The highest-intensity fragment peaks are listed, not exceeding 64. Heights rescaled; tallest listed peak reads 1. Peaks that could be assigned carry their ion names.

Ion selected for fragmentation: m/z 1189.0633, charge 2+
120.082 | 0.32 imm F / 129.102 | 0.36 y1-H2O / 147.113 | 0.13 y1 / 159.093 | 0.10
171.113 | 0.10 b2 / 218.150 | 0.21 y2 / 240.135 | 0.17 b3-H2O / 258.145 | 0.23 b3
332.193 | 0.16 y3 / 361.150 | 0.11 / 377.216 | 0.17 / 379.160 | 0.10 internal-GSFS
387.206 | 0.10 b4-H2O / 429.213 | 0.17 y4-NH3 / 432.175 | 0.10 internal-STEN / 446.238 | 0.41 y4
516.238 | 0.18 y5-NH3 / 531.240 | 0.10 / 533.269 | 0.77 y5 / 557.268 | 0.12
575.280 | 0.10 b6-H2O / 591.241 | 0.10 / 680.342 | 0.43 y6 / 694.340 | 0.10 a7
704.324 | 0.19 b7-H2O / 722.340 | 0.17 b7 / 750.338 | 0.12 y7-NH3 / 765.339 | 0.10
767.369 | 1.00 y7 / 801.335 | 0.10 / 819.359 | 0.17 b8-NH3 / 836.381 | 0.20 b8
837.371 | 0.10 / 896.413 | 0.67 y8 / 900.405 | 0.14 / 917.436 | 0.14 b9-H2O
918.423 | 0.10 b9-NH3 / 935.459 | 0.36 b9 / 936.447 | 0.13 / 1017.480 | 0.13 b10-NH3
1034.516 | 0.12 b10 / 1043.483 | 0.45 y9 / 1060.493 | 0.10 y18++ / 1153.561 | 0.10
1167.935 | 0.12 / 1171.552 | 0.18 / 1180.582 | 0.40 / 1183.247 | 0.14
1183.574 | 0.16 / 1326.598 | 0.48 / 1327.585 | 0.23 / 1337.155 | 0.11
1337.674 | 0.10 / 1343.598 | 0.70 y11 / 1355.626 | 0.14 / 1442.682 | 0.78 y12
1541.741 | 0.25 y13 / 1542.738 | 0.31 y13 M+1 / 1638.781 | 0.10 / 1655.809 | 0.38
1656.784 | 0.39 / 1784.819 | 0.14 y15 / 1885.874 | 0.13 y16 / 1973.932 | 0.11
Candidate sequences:
- IGSFSTENVVH[+15.9949]FFESFSNNAK [more likely than not, 70%]
Measured neutral mass: 2376.112 Da

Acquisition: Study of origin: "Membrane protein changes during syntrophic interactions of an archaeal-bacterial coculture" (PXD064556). Species in the dataset: Nitratidesulfovibrio vulgaris str. Hildenborough and Methanococcus maripaludis S2. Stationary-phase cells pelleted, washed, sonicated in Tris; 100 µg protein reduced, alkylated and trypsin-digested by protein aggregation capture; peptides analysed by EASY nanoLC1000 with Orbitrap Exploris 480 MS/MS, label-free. Experimental condition: treatment: monoculture; material: whole cells; medium: CCMA medium, anaerobic, 37 °C; time: stationary phase. Digested with trypsin. Mass spectrometer Orbitrap Exploris 480, fragmentation HCD.